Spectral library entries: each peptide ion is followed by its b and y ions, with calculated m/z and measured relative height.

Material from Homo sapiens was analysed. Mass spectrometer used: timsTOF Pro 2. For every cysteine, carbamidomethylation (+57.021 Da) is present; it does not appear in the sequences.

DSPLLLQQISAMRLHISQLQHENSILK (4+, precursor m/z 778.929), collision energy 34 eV
300.119 ... 71 [b3]
413.203 ... 68 [b4]
484.762 ... 71 [y8(2+)]
526.287 ... 67 [b5]
541.304 ... 64 [y9(2+)]
639.371 ... 100 [b6]
703.398 ... 25 [y6]
705.391 ... 48 [y12(2+)]
840.457 ... 20 [y7]
852.467 ... 48 [b15(2+)]
895.488 ... 57 [b8]
968.516 ... 11 [y8]
1008.572 ... 19 [b9]
1053.068 ... 34 [y18(2+)]
1081.600 ... 20 [y9]
1109.610 ... 29 [y19(2+)]
1205.655 ... 17 [b21(2+)]
1209.659 ... 23 [y10]
1237.668 ... 36 [y21(2+)]
1296.691 ... 19 [y11]
1407.295 ... 31 [y24(2+)]

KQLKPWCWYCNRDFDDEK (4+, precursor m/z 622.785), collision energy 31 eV
276.155 ... 95 [y2]
327.142 ... 83 [y5(2+)]
370.245 ... 54 [b3]
391.182 ... 63 [y3]
498.340 ... 90 [b4]
506.209 ... 55 [y4]
519.728 ... 5 [y8(2+)]
564.295 ... 76 [b8(2+)]
599.743 ... 63 [y9(2+)]
645.826 ... 97 [b9(2+)]
653.278 ... 29 [y5]
681.275 ... 38 [y10(2+)]
774.315 ... 60 [y11(2+)]
781.472 ... 38 [b6]
782.863 ... 100 [b11(2+)]
854.330 ... 64 [y12(2+)]
941.503 ... 55 [b7]
991.961 ... 59 [b14(2+)]
995.896 ... 77 [y14(2+)]
1059.943 ... 26 [y15(2+)]
1106.988 ... 41 [b16(2+)]

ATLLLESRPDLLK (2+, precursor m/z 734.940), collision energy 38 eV
286.176 ... 100 [b3]
373.281 ... 96 [y3]
399.260 ... 89 [b4]
512.344 ... 86 [b5]
641.387 ... 81 [b6]
728.419 ... 68 [b7]
741.462 ... 53 [y6]
828.494 ... 72 [y7]
884.520 ... 46 [b8]
957.536 ... 64 [y8]
1070.620 ... 46 [y9]
1096.600 ... 35 [b10]
1183.704 ... 68 [y10]
1209.684 ... 8 [b11]
1322.768 ... 69 [b12]

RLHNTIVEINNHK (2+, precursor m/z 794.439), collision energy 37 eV
284.172 ... 49 [y2]
512.258 ... 82 [y4]
625.342 ... 100 [y5]
754.384 ... 51 [y6]
963.537 ... 53 [b8]
1067.584 ... 33 [y9]
1190.664 ... 59 [b10]
1304.707 ... 47 [b11]

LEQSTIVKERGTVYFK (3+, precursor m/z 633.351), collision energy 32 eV
243.134 ... 18 [b2]
294.181 ... 12 [y2]
371.193 ... 20 [b3]
435.745 ... 19 [y7(2+)]
457.245 ... 3 [y3]
458.225 ... 12 [b4]
500.267 ... 12 [y8(2+)]
514.785 ... 11 [b9(2+)]
556.313 ... 17 [y4]
559.272 ... 19 [b5]
564.314 ... 13 [y9(2+)]
592.835 ... 14 [b10(2+)]
613.848 ... 22 [y10(2+)]
621.346 ... 18 [b11(2+)]
670.390 ... 22 [y11(2+)]
672.356 ... 6 [b6]
714.382 ... 8 [y6]
720.914 ... 33 [y12(2+)]
721.404 ... 4 [b13(2+)]
764.430 ... 77 [y13(2+)]
802.936 ... 27 [b14(2+)]
828.459 ... 100 [y14(2+)]
876.470 ... 20 [b15(2+)]
892.981 ... 60 [y15(2+)]
999.526 ... 12 [y8]
1028.562 ... 8 [b9]
1127.621 ... 5 [y9]
1226.689 ... 16 [y10]
1339.773 ... 11 [y11]
1342.733 ... 5 [b12]